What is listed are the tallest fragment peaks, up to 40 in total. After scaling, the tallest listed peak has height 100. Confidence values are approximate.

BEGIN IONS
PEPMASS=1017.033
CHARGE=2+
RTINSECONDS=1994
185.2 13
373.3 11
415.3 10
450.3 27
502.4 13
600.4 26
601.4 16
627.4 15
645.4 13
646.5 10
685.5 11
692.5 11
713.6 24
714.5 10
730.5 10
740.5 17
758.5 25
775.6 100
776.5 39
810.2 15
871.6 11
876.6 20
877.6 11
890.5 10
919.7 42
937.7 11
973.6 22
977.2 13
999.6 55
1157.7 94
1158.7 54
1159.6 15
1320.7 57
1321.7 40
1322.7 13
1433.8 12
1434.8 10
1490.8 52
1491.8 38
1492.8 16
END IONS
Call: AITEKGIYPAVDPLDSTSR (prob. 0.99)
Modifications: none
Calculated mass: 2032.0477 Da
Explained intensity: 71%
Bonds covered: 10 of 18
Order taken from the database: A1-I2, T3-E4, A10-V11, P13-D15, S16-R19
Marked peaks: 450.3 = y4, 775.6 = y7, 890.5 = y8, 1157.7 = y11, 1320.7 = y12, 1433.8 = y13, 1490.8 = y14, 810.2 = y15++, 185.2 = b2, 415.3 = b4, 600.4 = b6, 713.6 = b7, 876.6 = b8, 973.6 = b9, 758.5 = y7-NH3, 685.5 = a7, 714.5 = b7 isotope, 776.5 = y7 isotope, 877.6 = b8 isotope, 1158.7 = y11 isotope, 1321.7 = y12 isotope, 1434.8 = y13 isotope, 1491.8 = y14 isotope

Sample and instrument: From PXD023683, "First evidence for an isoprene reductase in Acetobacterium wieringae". Conditions of this sample: organism: enrichment culture (Acetobacterium wieringae and Comamonas sp.); material: cells; medium: H2/bicarbonate minimal medium; treatment: no isoprene; time: 10 days. The proteins underwent trypsin digestion. Peptides were fragmented with HCD and the spectra were recorded on Orbitrap Fusion Lumos. The fragment scans are low resolution (about ±0.5 m/z).